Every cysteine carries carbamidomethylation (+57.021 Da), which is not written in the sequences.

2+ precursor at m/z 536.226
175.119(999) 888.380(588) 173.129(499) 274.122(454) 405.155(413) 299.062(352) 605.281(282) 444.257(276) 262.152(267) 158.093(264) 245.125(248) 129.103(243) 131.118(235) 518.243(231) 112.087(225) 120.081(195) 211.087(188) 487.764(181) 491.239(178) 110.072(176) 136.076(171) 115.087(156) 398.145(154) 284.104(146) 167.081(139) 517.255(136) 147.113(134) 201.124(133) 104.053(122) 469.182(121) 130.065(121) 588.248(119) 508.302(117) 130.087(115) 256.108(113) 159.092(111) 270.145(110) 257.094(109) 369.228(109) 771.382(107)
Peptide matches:
1. LS(ph)WNAMNR [probable]
Intensity explained: 25%; Bond coverage: 3 of 7; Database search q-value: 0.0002; From protein: Ropy-7 protein (ro-7, Q1K4V8)
Annotation: imm M (104.05), imm R-NH3 (112.09), y1-NH3 (158.09), imm W (159.09), y1 (175.12), y4 (491.24), y5-NH3 (588.25), y5 (605.28)

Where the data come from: The specimen is from Neurospora crassa. The sample: strain: FGSC 2489; genotype: wild type; medium: Vogel's salts, pre-grown on 2% sucrose; treatment: D-xylose; dose: 2 mM; time: 2 minute; extract: IMAC phosphopeptide enrichment. Protease: trypsin. Analysis was carried out on Q Exactive.